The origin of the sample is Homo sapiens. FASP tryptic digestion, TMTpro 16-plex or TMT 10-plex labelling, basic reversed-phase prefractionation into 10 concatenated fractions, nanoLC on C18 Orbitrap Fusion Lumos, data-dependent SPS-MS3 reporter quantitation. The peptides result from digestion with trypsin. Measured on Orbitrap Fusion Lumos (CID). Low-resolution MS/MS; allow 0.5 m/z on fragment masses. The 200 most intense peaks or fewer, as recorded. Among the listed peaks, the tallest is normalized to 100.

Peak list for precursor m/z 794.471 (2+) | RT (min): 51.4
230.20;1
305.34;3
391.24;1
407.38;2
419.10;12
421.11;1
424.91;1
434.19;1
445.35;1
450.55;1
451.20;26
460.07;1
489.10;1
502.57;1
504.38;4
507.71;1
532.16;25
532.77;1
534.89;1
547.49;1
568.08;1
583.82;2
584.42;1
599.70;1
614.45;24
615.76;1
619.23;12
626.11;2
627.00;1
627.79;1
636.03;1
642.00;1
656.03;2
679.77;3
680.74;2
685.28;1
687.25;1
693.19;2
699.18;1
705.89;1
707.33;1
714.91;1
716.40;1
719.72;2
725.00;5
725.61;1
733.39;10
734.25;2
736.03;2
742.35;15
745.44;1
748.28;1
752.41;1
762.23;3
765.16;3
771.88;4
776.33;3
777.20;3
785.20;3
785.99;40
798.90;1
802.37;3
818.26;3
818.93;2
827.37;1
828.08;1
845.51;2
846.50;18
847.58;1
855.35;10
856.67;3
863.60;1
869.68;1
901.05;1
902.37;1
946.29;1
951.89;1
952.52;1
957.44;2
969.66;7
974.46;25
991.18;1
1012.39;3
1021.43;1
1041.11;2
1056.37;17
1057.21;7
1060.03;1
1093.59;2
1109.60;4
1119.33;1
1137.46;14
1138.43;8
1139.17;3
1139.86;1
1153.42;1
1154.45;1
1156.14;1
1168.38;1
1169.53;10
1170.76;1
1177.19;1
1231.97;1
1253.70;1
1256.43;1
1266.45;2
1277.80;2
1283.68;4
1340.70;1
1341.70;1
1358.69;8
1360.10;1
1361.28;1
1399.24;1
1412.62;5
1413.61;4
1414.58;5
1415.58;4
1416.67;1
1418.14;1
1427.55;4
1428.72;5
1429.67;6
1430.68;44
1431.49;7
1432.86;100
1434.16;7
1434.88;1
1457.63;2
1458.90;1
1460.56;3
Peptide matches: {"[+304.2071]-NISNLQYK[+304.2071]": 0.99}
Mods: a TMTpro tag on the N-terminus and a TMTpro tag on K8
Chemical formula: C59[13C]14H120N14[15N]4O20
Matched intensity: 38%
Bonds covered: 7 of 7
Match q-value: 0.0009
Protein match: Nebulette (NEBL, O76041)
Protein positions: 651-658
Neutral mass: 1586.927 Da
Stretches of unproven order: none
What each peak is:
419.10 → b_1
451.20 → y_1
532.16 → b_2
614.45 → y_2
619.23 → b_3
733.39 → b_4
734.25 → b_4 iso1
742.35 → y_3
846.50 → b_5
847.58 → b_5 iso1
855.35 → y_4
974.46 → b_6
1056.37 → y_6
1057.21 → y_6 iso1
1109.60 → a_7
1137.46 → b_7
1138.43 → b_7 iso1
1169.53 → y_7